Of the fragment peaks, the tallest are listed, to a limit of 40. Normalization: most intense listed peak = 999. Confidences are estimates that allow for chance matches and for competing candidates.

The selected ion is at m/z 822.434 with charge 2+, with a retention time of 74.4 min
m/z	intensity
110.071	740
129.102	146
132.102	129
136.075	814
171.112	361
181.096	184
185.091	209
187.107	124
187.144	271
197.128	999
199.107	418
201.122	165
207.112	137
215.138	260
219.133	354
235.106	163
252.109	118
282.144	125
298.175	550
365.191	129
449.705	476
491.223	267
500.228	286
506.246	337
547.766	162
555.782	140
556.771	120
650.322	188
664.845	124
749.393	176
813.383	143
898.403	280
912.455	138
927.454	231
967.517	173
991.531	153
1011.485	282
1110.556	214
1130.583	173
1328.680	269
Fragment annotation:
ion	m/z
b2-H2O	197.13
imm. Y	136.08
imm. H	110.07
b3-H2O	298.18
internal TP	199.11
internal TP-CO	171.11
y2	219.13
a2	187.14
y12	1328.68
b2	215.14
internal TP-H2O	181.10
y10	1130.58
y9	967.52
y2-H2O	201.12
y1	132.10
internal LNH	365.19
internal VS	187.11
y12++	664.85
internal NH	252.11
Match: LTTPTYGDLNHLVSL 90%
Theoretical neutral mass: 1642.8566 Da; Share of listed intensity explained: 59%; Cleavages seen: 6 of 14; Observed mass: 1642.853 Da

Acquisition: Derived from Drosophila melanogaster. The proteins were cleaved with trypsin. The instrument in this experiment was Q Exactive; ions were fragmented by HCD.